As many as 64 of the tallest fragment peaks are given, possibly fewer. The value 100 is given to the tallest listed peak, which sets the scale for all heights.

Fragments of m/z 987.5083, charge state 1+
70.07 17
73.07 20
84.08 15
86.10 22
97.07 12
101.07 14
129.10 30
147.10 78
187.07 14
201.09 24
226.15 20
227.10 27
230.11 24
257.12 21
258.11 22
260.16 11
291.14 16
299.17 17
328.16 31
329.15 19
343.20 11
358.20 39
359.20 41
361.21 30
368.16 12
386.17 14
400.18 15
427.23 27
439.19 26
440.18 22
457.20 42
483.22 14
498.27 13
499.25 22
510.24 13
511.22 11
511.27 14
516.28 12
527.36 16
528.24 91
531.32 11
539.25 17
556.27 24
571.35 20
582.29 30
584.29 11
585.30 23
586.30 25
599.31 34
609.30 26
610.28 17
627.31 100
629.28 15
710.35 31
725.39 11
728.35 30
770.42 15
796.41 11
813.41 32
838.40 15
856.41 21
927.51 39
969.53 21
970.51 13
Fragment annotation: b7+ at 627.31; b6+ at 528.24; b5+ at 457.20; a7+ at 599.31; b8-H2O+ at 710.35; internal GAQA at 328.16; y3+ at 361.21; b8+ at 728.35; b5-H2O+ at 439.19; b7-H2O+ at 609.30; b2+ at 201.09; a3+ at 230.11; b3+ at 258.11; imm(L/I) at 86.10; b5-NH3+ at 440.18; b9+ at 856.41; internal GAQ at 257.12; b4+ at 329.15; b7-NH3+ at 610.28; internal QAV at 299.17; y8-NH3+ at 770.42; b9-H2O+ at 838.40; imm(Q) at 101.07; internal EGAQ at 386.17; internal EG at 187.07; b6-H2O+ at 510.24; y2+ at 260.16; y5+ at 531.32; b6-NH3+ at 511.22; y3-H2O+ at 343.20
Peptide call: AEGAQAVTQL (almost certain)
Theoretical neutral mass: 986.5033 Da
Mass error: -2.3 ppm
Matched intensity: 51%
Backbone bonds with an ion: 8 of 9
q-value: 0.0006
Taxon: Homo sapiens

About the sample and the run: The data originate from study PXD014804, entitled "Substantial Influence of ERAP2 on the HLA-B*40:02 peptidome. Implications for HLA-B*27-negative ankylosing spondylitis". Source species: Homo sapiens. The peptides under study were measured in the absence of a protease digestion step. Acquisition details: instrument Q Exactive, fragmentation HCD.